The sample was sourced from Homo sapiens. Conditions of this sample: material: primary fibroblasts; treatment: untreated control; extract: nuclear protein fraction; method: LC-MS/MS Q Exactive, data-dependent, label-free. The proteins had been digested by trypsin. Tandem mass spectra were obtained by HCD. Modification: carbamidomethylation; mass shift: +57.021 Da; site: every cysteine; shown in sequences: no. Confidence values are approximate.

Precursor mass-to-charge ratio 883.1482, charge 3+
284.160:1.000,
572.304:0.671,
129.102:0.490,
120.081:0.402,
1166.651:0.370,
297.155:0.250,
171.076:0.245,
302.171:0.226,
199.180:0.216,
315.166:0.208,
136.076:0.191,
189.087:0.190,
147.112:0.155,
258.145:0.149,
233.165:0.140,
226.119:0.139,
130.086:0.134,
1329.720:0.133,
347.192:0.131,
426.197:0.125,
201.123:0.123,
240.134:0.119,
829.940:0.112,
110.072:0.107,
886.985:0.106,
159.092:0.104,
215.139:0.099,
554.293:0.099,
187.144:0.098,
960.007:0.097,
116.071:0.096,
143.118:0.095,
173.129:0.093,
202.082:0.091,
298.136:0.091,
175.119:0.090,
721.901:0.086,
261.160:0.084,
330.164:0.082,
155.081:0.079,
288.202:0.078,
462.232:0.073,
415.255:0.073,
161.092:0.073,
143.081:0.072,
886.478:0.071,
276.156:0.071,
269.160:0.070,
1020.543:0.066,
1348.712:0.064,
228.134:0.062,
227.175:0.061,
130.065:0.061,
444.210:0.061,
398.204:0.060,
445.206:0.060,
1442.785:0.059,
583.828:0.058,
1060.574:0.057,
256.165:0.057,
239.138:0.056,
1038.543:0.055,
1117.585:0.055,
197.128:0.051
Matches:
  STLINSLFLTDLYPERVIPGAAEK | 0.99
Modified residues: none
Formula: C121H195N29O37
Protein's organism: Homo sapiens
Order not shown by the fragments: S1-T2, N5-L7, T10-D11, P14-I18, P19-A21
Labelled peaks:
ion	m/z
y1+	147.112
y2+	276.156
y3+	347.192
y6+	572.304
y11+	1166.651
y11++	583.828
y12+	1329.720
y13+	1442.785
y13++	721.901
y15++	829.940
y16++	886.478
y17++	960.007
b2+	189.087
b3+	302.171
b4+	415.255
y1-H2O+	129.102
y1-NH3+	130.086
y2-H2O+	258.145
y3-NH3+	330.164
y6-H2O+	554.293
b2-H2O+	171.076
b3-H2O+	284.160
a2+	161.092
int AA	143.081
int PG	155.081
int SL-CO	173.129
int TL-CO	187.144
int TL-H2O	197.128
int LI-CO	199.180
int SL	201.123
int NS	202.082
int TL	215.139
int PGA	226.119
int LI	227.175
int IN	228.134
int LF-CO	233.165
int LF	261.160
int PGAA	297.155
int INS	315.166
int PGAAE	426.197
int NSLF	462.232
immonium F	120.081
immonium Y	136.076
y16++ isotope	886.985